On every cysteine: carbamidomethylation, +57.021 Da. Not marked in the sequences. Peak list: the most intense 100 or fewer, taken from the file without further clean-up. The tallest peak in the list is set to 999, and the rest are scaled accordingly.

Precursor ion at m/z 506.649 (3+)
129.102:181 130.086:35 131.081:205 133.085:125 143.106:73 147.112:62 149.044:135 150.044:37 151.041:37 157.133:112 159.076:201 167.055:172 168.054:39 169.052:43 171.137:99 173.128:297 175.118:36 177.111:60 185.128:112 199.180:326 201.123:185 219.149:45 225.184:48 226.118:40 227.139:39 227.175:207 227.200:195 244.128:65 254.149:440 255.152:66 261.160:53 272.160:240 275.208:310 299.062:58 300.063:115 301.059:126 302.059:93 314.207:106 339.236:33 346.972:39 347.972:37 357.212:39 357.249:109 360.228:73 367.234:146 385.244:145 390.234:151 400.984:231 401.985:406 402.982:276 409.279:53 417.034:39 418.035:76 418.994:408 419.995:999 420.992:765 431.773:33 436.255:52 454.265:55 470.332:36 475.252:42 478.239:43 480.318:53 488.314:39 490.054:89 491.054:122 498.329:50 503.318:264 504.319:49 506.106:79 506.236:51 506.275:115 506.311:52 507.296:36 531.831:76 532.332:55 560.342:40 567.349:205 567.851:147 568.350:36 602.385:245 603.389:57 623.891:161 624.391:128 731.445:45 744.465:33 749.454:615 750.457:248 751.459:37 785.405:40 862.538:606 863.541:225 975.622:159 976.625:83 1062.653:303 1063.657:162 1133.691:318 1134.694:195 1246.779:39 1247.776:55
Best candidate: ASLLASIIFVLDKK, confident, 99%
Modifications: none
Bonds covered: 12 of 13
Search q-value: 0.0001
Neutral mass: 1516.925 Da
Stretches of unproven order: A1-S2
Marked peaks: y6 749.454; y7 862.538; b3-H2O 254.149; y10 1133.691; y2 275.208; y9 1062.653; y4 503.318; y6 iso1 750.457; y5 602.385; b3 272.160; y7 iso1 863.541; y10^2 567.349; a2 131.081; b2 159.076; y10 iso1 1134.694; y1-H2O 129.102; y9 iso1 1063.657; y11^2 623.891; y8 975.622; y3 390.234; y10^2 iso1 567.851; b4-H2O 367.234; b4 385.244; y11^2 iso1 624.391; a4 357.249; int(SLL) 314.207; y8 iso1 976.625; y9^2 531.831; int(IFV) 360.228; b3-H2O iso1 255.152; y1 147.112; y5 iso1 603.389; y11 iso1 1247.776; y9^2 iso1 532.332; y4 iso1 504.319; y6-H2O 731.445; int(FVLD) 475.252; y11 1246.779; y8^2 488.314; int(LDK) 357.212; y6 iso2 751.459; y10^2 iso2 568.350; y1-NH3 130.086; y7^2 431.773

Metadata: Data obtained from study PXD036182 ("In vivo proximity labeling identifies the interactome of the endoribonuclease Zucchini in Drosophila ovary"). Source organism: Drosophila melanogaster. Protease: trypsin. Setup: Orbitrap Eclipse, HCD.